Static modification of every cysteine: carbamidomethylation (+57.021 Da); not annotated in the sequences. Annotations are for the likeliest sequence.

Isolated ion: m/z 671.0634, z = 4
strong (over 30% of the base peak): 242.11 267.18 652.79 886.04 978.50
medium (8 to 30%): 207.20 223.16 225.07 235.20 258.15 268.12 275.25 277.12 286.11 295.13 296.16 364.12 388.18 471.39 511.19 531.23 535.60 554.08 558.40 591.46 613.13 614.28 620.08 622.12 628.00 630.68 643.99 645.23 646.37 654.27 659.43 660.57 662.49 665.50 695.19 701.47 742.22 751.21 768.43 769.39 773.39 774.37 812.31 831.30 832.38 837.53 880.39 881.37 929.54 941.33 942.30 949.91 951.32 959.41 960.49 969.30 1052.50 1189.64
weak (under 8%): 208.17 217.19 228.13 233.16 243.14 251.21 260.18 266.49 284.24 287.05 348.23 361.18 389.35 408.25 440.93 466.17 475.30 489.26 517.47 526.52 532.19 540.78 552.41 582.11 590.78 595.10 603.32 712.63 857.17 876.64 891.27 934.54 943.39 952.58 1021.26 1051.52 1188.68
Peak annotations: 886.04: y14 2+, 652.79: y16 3+, 286.11: b3, 831.30: b14 2+ or y20-H2O 3+, 643.99: y10 2+, 613.13: y5, 258.15: a3, 742.22: y6, 929.54: y15 2+, 837.53: y13 2+, 466.17: y4, 1051.52: y17 2+
Proposed peptide: DGLFFFPSPHLHHEYDEFGSFR
P(correct): 99%
Mods: none | Precursor mass error: +4.1 ppm | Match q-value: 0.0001 | Order taken from the database: D1-L3, H10-H12, H13-D16, G19-R22

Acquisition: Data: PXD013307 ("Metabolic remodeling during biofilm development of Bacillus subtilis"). Sampled organism(s): Bacillus subtilis subsp. subtilis NCIB 3610 = ATCC 6051 = DSM 10. Sample details: strain: NCIB 3610; material: pellicle biofilm cells; time: 32 h. Digestion: trypsin. Fragmentation type: HCD. Low-resolution MS/MS; allow 0.5 m/z on fragment masses.